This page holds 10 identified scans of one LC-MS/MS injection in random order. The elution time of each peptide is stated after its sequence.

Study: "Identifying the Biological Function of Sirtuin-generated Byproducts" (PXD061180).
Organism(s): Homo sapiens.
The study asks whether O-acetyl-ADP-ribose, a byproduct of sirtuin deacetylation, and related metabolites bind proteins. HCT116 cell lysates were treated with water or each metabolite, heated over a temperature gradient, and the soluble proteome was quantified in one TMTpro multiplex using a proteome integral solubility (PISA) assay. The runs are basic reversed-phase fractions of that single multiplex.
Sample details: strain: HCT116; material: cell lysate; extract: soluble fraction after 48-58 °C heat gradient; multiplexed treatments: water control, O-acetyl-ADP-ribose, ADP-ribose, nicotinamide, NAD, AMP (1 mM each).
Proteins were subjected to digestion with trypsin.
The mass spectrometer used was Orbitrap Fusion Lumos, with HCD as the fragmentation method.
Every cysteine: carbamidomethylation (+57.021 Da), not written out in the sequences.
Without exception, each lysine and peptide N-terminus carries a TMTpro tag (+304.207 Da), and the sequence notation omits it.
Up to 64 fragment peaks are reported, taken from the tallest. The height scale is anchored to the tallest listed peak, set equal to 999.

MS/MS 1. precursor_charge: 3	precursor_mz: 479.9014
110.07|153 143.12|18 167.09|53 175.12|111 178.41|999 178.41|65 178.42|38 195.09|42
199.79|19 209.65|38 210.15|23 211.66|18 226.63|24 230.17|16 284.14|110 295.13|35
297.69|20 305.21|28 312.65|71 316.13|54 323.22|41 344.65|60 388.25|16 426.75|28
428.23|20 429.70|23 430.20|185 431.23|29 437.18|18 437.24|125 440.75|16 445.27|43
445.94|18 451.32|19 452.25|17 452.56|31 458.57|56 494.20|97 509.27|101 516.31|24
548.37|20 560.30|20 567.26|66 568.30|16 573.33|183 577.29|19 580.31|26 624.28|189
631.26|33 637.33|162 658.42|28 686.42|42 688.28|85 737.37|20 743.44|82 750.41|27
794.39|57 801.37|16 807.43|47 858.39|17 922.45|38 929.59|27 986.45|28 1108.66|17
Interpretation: M[Oxidation]GAGLGHGM[Oxidation]DR (confidence 0.99)
Ion assignments: 175.12 -> y1 | 437.18 -> y3 | 494.20 -> y4 | 631.26 -> y5 | 316.13 -> y5++ | 688.28 -> y6 | 344.65 -> y6++ | 801.37 -> y7 | 858.39 -> y8 | 429.70 -> y8++ | 986.45 -> y10 | 452.25 -> b1 | 509.27 -> b2 | 580.31 -> b3 | 637.33 -> b4 | 750.41 -> b5 | 807.43 -> b6 | 430.20 -> y4-CH4SO | 567.26 -> y5-CH4SO | 284.14 -> y5-CH4SO++ | 624.28 -> y6-CH4SO | 312.65 -> y6-CH4SO++ | 737.37 -> y7-CH4SO | 794.39 -> y8-CH4SO | 922.45 -> y10-CH4SO | 445.27 -> b2-CH4SO | 516.31 -> b3-CH4SO | 573.33 -> b4-CH4SO | 686.42 -> b5-CH4SO | 743.44 -> b6-CH4SO | 458.57 -> parent-CH4SO+++ | 110.07 -> Imm-H | 305.21 -> whole tag
Retention time: 8.8 min

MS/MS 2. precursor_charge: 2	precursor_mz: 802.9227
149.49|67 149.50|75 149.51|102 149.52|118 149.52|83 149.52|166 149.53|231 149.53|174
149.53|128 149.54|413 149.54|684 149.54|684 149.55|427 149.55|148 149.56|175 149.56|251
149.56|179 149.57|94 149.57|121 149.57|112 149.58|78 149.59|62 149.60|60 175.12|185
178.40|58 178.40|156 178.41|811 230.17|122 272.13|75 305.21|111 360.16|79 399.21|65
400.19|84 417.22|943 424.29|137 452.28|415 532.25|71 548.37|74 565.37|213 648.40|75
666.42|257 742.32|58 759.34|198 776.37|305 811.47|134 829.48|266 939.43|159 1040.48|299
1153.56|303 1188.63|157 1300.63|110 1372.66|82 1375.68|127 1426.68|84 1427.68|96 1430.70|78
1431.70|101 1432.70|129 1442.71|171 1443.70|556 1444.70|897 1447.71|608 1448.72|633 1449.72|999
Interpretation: FITYPFDQNR (confidence 0.99)
Ion assignments: 175.12 -> y1 | 417.22 -> y3 | 532.25 -> y4 | 776.37 -> y6 | 939.43 -> y7 | 1040.48 -> y8 | 1153.56 -> y9 | 452.28 -> b1 | 565.37 -> b2 | 666.42 -> b3 | 829.48 -> b4 | 1188.63 -> b7 | 272.13 -> y2-NH3 | 399.21 -> y3-H2O | 400.19 -> y3-NH3 | 759.34 -> y6-NH3 | 648.40 -> b3-H2O | 811.47 -> b4-H2O | 424.29 -> a1 | 360.16 -> internal PFD | 305.21 -> whole tag
Retention time: 59.8 min

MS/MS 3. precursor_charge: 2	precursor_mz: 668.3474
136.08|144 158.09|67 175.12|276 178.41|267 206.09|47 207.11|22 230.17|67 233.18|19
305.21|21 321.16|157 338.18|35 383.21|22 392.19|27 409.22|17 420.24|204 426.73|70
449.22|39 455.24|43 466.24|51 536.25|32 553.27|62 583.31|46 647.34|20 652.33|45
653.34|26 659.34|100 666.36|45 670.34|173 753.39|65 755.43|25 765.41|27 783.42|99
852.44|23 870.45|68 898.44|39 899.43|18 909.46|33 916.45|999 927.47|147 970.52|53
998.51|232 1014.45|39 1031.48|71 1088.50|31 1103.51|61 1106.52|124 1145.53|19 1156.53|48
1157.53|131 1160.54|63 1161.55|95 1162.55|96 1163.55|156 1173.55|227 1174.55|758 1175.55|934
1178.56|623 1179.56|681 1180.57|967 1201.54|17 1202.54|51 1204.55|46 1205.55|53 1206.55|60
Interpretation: DYSLSGAYR (confidence 0.99)
Ion assignments: 175.12 -> y1 | 338.18 -> y2 | 409.22 -> y3 | 466.24 -> y4 | 553.27 -> y5 | 666.36 -> y6 | 753.39 -> y7 | 916.45 -> y8 | 420.24 -> b1 | 583.31 -> b2 | 670.34 -> b3 | 783.42 -> b4 | 870.45 -> b5 | 927.47 -> b6 | 998.51 -> b7 | 158.09 -> y1-NH3 | 321.16 -> y2-NH3 | 392.19 -> y3-NH3 | 449.22 -> y4-NH3 | 536.25 -> y5-NH3 | 898.44 -> y8-H2O | 899.43 -> y8-NH3 | 652.33 -> b3-H2O | 765.41 -> b4-H2O | 852.44 -> b5-H2O | 909.46 -> b6-H2O | 755.43 -> a4 | 970.52 -> a7 | 659.34 -> parent-H2O++ | 136.08 -> Imm-Y | 305.21 -> whole tag
Retention time: 16.1 min

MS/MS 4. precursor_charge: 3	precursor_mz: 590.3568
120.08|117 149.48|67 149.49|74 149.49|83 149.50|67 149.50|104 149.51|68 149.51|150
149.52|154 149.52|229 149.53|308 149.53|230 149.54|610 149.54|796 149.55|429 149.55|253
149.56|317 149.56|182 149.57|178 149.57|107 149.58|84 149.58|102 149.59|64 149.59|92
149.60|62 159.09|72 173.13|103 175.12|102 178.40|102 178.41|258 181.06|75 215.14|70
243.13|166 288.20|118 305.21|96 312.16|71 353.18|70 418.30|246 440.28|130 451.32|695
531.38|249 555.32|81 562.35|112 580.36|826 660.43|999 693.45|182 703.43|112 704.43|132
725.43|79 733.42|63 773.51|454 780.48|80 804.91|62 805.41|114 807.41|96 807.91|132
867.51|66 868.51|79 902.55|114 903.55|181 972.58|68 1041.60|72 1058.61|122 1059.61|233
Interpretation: ILELESSLEK (confidence 0.99)
Ion assignments: 451.32 -> y1 | 580.36 -> y2 | 693.45 -> y3 | 780.48 -> y4 | 867.51 -> y5 | 555.32 -> y7++ | 418.30 -> b1 | 531.38 -> b2 | 660.43 -> b3 | 773.51 -> b4 | 902.55 -> b5 | 562.35 -> y2-H2O | 1058.61 -> b7-H2O | 305.21 -> whole tag
Retention time: 79.5 min

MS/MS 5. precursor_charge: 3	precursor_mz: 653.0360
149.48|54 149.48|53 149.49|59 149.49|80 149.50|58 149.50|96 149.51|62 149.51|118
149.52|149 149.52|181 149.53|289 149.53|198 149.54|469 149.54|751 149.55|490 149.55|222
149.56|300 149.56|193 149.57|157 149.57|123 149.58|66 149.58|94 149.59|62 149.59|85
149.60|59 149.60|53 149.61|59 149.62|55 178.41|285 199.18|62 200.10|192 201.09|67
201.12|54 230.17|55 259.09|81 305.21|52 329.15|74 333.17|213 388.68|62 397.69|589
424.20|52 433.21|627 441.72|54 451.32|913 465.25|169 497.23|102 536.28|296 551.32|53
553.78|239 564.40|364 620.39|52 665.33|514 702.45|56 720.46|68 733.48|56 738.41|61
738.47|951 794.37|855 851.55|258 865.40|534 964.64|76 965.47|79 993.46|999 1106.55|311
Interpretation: CAEEAQLISSLK (confidence 0.99)
Ion assignments: 451.32 -> y1 | 564.40 -> y2 | 738.47 -> y4 | 851.55 -> y5 | 964.64 -> y6 | 465.25 -> b1 | 536.28 -> b2 | 665.33 -> b3 | 794.37 -> b4 | 865.40 -> b5 | 993.46 -> b6 | 1106.55 -> b7 | 720.46 -> y4-H2O | 738.41 -> y11-NH3++ | 965.47 -> a6 | 200.10 -> internal AQ | 201.09 -> internal AE | 201.12 -> internal IS | 259.09 -> internal EE | 329.15 -> internal EAQ | 305.21 -> whole tag
Retention time: 58.3 min

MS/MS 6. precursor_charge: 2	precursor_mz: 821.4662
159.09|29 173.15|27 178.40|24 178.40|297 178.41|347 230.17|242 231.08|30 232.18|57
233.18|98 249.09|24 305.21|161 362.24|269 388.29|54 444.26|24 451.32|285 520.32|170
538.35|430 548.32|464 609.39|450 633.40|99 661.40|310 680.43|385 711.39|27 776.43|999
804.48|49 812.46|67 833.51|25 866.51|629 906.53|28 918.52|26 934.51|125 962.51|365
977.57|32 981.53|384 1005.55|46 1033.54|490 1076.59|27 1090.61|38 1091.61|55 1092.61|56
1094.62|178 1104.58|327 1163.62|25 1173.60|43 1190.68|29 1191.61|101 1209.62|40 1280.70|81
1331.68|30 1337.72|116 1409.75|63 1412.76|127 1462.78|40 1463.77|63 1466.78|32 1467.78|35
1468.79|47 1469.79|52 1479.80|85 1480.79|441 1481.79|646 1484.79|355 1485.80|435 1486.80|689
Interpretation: GWIDWAASK (confidence 0.99)
Ion assignments: 451.32 -> y1 | 538.35 -> y2 | 609.39 -> y3 | 680.43 -> y4 | 866.51 -> y5 | 981.53 -> y6 | 1094.62 -> y7 | 1280.70 -> y8 | 362.24 -> b1 | 548.32 -> b2 | 661.40 -> b3 | 776.43 -> b4 | 962.51 -> b5 | 1033.54 -> b6 | 1104.58 -> b7 | 1191.61 -> b8 | 1173.60 -> b8-H2O | 520.32 -> a2 | 633.40 -> a3 | 934.51 -> a5 | 1005.55 -> a6 | 1076.59 -> a7 | 1163.62 -> a8 | 812.46 -> parent-H2O++ | 159.09 -> Imm-W | 305.21 -> whole tag
Retention time: 66.7 min

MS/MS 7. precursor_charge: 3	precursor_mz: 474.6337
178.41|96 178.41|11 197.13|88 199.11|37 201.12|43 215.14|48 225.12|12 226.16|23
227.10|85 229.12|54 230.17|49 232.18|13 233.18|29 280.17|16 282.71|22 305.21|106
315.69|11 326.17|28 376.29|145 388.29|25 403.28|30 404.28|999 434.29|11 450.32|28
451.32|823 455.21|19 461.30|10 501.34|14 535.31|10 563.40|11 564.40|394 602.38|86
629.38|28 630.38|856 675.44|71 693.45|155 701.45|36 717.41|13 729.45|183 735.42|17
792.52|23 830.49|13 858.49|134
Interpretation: VPEVELK (confidence 0.99)
Ion assignments: 451.32 -> y1 | 226.16 -> y1++ | 564.40 -> y2 | 282.71 -> y2++ | 693.45 -> y3 | 792.52 -> y4 | 404.28 -> b1 | 501.34 -> b2 | 630.38 -> b3 | 729.45 -> b4 | 858.49 -> b5 | 434.29 -> y1-NH3 | 675.44 -> y3-H2O | 376.29 -> a1 | 602.38 -> a3 | 701.45 -> a4 | 830.49 -> a5 | 199.11 -> internal PE-CO | 201.12 -> internal EV-CO | 227.10 -> internal PE | 229.12 -> internal EV | 326.17 -> internal PEV | 455.21 -> internal PEVE | 305.21 -> whole tag
Retention time: 47.3 min

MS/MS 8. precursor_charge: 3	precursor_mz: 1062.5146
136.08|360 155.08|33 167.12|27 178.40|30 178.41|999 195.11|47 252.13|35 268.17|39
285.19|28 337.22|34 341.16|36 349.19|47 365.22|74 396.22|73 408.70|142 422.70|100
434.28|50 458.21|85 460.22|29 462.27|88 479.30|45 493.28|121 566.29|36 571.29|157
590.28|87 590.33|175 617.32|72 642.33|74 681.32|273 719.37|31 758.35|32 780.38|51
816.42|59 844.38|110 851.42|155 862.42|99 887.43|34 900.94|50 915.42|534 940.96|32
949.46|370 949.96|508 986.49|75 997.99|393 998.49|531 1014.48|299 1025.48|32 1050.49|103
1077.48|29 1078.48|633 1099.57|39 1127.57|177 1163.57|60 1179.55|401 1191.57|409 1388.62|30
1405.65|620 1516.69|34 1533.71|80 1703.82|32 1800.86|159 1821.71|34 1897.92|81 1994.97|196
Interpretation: GGM[Oxidation]DYAYIPPPGLQPEPGYGYAPNQGR (confidence 0.99)
Ion assignments: 571.29 -> y5 | 642.33 -> y6 | 862.42 -> y8 | 1025.48 -> y9 | 1179.55 -> y11 | 590.28 -> y11++ | 1405.65 -> y13 | 1533.71 -> y14 | 1703.82 -> y16 | 1800.86 -> y17 | 900.94 -> y17++ | 1897.92 -> y18 | 949.46 -> y18++ | 1994.97 -> y19 | 997.99 -> y19++ | 566.29 -> b3 | 681.32 -> b4 | 844.38 -> b5 | 915.42 -> b6 | 1078.48 -> b7 | 1191.57 -> b8 | 1388.62 -> y13-NH3 | 1516.69 -> y14-NH3 | 758.35 -> y14-H2O++ | 940.96 -> y18-NH3++ | 617.32 -> b4-CH4SO | 780.38 -> b5-CH4SO | 851.42 -> b6-CH4SO | 1014.48 -> b7-CH4SO | 1127.57 -> b8-CH4SO | 887.43 -> a6 | 1050.49 -> a7 | 1163.57 -> a8 | 155.08 -> internal PG | 167.12 -> internal PP-CO | 195.11 -> internal PP | 252.13 -> internal PPG | 268.17 -> internal PGL | 349.19 -> internal PPPG | 365.22 -> internal PPGL | 396.22 -> internal PGLQ | 462.27 -> internal PPPGL | 493.28 -> internal PPGLQ | 590.33 -> internal PPPGLQ | 136.08 -> Imm-Y | 949.96 -> y18++ M+1 | 998.49 -> y19++ M+1
Retention time: 56.5 min

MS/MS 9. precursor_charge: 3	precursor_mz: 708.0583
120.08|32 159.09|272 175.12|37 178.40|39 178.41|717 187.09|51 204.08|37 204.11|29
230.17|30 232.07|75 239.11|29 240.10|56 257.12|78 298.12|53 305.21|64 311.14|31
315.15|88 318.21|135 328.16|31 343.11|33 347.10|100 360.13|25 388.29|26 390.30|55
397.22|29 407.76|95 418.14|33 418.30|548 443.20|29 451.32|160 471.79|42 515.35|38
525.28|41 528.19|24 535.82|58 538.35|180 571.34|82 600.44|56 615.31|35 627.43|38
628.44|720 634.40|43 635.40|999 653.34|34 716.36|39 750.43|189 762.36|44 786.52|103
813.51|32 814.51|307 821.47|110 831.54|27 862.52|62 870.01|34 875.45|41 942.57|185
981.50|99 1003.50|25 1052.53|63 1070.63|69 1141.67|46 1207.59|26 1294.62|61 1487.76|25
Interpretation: LPLWQQACADPSK (confidence 0.99)
Ion assignments: 451.32 -> y1 | 538.35 -> y2 | 635.40 -> y3 | 318.21 -> y3++ | 750.43 -> y4 | 821.47 -> y5 | 981.50 -> y6 | 1052.53 -> y7 | 418.30 -> b1 | 515.35 -> b2 | 628.44 -> b3 | 814.51 -> b4 | 942.57 -> b5 | 1070.63 -> b6 | 1141.67 -> b7 | 1487.76 -> b10 | 390.30 -> a1 | 600.44 -> a3 | 786.52 -> a4 | 204.08 -> internal AC-CO | 232.07 -> internal AC | 257.12 -> internal QQ | 315.15 -> internal WQ | 328.16 -> internal QQA | 347.10 -> internal CAD | 360.13 -> internal QAC | 397.22 -> internal PLW | 418.14 -> internal ACAD | 443.20 -> internal WQQ | 525.28 -> internal PLWQ | 653.34 -> internal PLWQQ | 159.09 -> Imm-W | 305.21 -> whole tag
Retention time: 64.0 min

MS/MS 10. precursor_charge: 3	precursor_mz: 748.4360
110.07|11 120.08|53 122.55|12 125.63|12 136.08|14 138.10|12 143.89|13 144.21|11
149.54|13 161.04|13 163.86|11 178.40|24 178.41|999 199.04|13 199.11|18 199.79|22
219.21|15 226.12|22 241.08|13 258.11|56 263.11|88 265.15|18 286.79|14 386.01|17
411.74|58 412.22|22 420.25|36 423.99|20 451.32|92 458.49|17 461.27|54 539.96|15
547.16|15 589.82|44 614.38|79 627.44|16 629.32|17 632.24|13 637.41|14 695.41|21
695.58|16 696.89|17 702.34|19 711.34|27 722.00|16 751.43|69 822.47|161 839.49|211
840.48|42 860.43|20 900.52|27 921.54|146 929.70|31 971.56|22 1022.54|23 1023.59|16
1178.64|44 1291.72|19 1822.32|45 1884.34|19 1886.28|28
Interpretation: LFADAVQELLPQYK (confidence 0.99)
Ion assignments: 451.32 -> y1 | 614.38 -> y2 | 839.49 -> y4 | 420.25 -> y4++ | 751.43 -> b4 | 822.47 -> b5 | 921.54 -> b6 | 1178.64 -> b8 | 1291.72 -> b9 | 411.74 -> y4-NH3++ | 258.11 -> internal ADA | 120.08 -> Imm-F | 136.08 -> Imm-Y
Retention time: 84.7 min